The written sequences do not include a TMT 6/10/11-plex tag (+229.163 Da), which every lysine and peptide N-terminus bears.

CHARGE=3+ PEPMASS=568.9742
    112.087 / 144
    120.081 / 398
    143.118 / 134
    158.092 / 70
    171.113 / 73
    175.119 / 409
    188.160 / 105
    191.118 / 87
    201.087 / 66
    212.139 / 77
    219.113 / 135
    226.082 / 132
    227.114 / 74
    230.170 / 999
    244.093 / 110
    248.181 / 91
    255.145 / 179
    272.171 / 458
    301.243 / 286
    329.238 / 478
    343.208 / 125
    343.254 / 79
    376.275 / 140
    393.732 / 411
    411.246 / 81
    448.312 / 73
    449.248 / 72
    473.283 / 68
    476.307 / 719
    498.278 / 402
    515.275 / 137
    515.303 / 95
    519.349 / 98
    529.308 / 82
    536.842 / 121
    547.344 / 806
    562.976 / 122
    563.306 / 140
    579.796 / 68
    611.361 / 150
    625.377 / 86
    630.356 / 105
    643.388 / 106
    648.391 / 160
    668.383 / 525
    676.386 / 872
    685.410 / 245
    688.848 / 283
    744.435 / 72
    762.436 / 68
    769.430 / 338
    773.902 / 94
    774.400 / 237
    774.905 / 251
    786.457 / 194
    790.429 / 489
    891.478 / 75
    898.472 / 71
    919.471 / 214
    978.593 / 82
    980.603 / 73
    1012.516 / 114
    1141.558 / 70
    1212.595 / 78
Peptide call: VFAENETGLSRPR [high, 99%]
Elemental formula: C71[13C]4H122N21[15N]O23; Theoretical neutral mass: 1703.9158 Da; Backbone bonds with an ion: 10 of 12; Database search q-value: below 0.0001; Source protein: Titin (TTN, A0A5F5PKC5); Protein positions: 31395-31407; Measured neutral mass: 1703.901 Da
Identified fragments:
  175.119 y1+
  272.171 y2+
  515.303 y4+
  685.410 y6+
  343.208 y6++
  786.457 y7+
  393.732 y7++
  515.275 y9++
  579.796 y10++
  688.848 y12++
  329.238 b1+
  476.307 b2+
  547.344 b3+
  676.386 b4+
  790.429 b5+
  919.471 b6+
  158.092 y1-NH3+
  255.145 y2-NH3+
  411.246 y3-NH3+
  498.278 y4-NH3+
  611.361 y5-NH3+
  668.383 y6-NH3+
  769.430 y7-NH3+
  898.472 y8-NH3+
  449.248 y8-H2O++
  1012.516 y9-NH3+
  1141.558 y10-NH3+
  1212.595 y11-NH3+
  301.243 a1+
  448.312 a2+
  519.349 a3+
  648.391 a4+
  762.436 a5+
  891.478 a6+
  562.976 prec-H2O+++
  563.306 prec-NH3+++
  143.118 int. GL-CO
  171.113 int. GL
  191.118 int. FA-CO
  201.087 int. AE
  219.113 int. FA
  226.082 int. EN-H2O
  244.093 int. EN
  112.087 R-NH3 immonium
  120.081 F immonium
  230.170 intact tag

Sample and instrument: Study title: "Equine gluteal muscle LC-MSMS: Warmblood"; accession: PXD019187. Source organism: Equus caballus. Sample details: strain: Warmblood; material: gluteus medius muscle; mixed groups: myofibrillar myopathy and control horses in one TMT10 set; extract: RIPA buffer protein extract, tryptic peptides. Digested with trypsin. Spectrometer: Q Exactive HF.